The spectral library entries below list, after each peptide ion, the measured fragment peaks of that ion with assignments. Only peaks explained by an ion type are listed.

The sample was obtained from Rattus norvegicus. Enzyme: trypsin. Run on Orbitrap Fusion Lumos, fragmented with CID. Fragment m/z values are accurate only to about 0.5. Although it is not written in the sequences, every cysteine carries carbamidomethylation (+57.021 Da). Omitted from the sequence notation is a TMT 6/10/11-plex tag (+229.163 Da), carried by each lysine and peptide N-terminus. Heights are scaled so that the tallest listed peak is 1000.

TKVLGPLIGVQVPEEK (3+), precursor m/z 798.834
Peak: 376.3, Intensity: 50 "y1+"
Peak: 505.3, Intensity: 32 "y2+"
Peak: 584.6, Intensity: 145 "b7++"
Peak: 634.4, Intensity: 33 "y3+"
Peak: 640.9, Intensity: 179 "b8++"
Peak: 669.6, Intensity: 177 "b9++"
Peak: 719.2, Intensity: 361 "b10++"
Peak: 731.4, Intensity: 804 "y4+"
Peak: 732.4, Intensity: 172 "y4+ iso1"
Peak: 783.2, Intensity: 826 "b11++"
Peak: 830.5, Intensity: 120 "y5+"
Peak: 831.4, Intensity: 53 "y5+ iso1"
Peak: 832.8, Intensity: 1000 "b12++"
Peak: 945.7, Intensity: 35 "b14++"
Peak: 957.6, Intensity: 30 "b5+"
Peak: 958.5, Intensity: 103 "y6+"
Peak: 959.6, Intensity: 51 "y6+ iso1"
Peak: 1010.3, Intensity: 72 "b15++"
Peak: 1114.7, Intensity: 92 "y8+"
Peak: 1115.8, Intensity: 54 "y8+ iso1"
Confidence: 99%